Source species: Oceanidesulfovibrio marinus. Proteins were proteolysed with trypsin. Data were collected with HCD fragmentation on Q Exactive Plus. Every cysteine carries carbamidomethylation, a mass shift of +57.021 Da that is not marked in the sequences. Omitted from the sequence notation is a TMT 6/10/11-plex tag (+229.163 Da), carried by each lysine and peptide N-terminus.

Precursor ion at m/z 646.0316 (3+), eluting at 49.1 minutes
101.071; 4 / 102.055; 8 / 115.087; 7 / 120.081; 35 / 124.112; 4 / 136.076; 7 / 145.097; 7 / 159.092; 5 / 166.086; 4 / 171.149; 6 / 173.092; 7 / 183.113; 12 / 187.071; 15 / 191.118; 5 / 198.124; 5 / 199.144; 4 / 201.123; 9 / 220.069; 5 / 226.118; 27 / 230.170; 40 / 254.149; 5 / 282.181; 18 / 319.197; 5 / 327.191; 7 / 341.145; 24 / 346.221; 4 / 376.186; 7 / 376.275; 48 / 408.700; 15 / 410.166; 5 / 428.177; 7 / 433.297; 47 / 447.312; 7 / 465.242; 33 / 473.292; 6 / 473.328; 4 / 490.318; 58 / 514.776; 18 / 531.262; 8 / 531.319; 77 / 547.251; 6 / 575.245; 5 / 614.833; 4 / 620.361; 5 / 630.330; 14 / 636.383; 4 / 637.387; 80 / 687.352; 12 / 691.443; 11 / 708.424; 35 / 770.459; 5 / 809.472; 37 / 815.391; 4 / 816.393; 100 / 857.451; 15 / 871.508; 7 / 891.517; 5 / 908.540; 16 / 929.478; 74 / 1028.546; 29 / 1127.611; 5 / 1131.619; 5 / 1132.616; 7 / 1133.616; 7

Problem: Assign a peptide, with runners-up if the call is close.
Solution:
1. DGEVGEIVVTAFNK (confident)

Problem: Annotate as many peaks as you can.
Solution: imm E = 102.06, imm F = 120.08, internal-TA-CO = 145.10, internal-VV-CO = 171.15, internal-TA = 173.09, internal-VT-H2O = 183.11, internal-GE = 187.07, internal-VV = 199.14, internal-VT = 201.12, intact tag = 230.17, y3^2 = 319.20, y1 = 376.28, y2-NH3 = 473.29, y2 = 490.32, b3 = 531.26, y3-NH3 = 620.36, b4 = 630.33, y3 = 637.39, b5 = 687.35, y4 = 708.42, y5 = 809.47, b6 = 816.39, y6-NH3 = 891.52, y6 = 908.54, b7 = 929.48, b8 = 1028.55, b9 = 1127.61